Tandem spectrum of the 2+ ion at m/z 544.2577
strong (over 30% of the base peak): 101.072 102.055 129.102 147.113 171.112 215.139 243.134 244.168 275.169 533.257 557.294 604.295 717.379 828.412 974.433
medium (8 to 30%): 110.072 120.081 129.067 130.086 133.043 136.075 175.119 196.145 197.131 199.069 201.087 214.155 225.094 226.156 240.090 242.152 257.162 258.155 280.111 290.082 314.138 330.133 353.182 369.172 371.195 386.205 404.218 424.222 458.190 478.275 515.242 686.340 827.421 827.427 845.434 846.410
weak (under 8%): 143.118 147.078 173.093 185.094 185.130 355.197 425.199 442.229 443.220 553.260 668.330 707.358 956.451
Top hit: IGAC(+57.02)EPSEPK, 0.99
Chemical formula: C45H74N12O17S
Calculated mass: 1086.5016 Da
Mass error: -0.7 ppm
Explained intensity: 33%
Protein: ATP-dependent RNA helicase DHX29 (Dhx29, D3ZHW0)
Taxon: Rattus norvegicus
Fragment assignments:
974.433,y9
557.294,y5
129.102,y1-18
147.113,y1
171.112,b2
244.168,y2
102.055,imm. E
130.086,y1-17
133.043,imm. C(cam)
214.155,a3
242.152,b3
686.340,y6
314.138,internal EPS
226.156,y2-18
355.197,y3-18
143.118,a2
443.220,y4-17
442.229,y4-18
668.330,y6-18

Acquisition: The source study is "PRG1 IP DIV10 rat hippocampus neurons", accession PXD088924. The biological source of the sample is Rattus norvegicus. Recorded for this sample: material: primary hippocampal neurons, immunoprecipitate; time: 10 days in vitro. The proteins underwent trypsin digestion. Source instrument: Q Exactive HF-X. These are deconvoluted peaks, so an ion of higher charge, the precursor included, can appear at its 1+ m/z.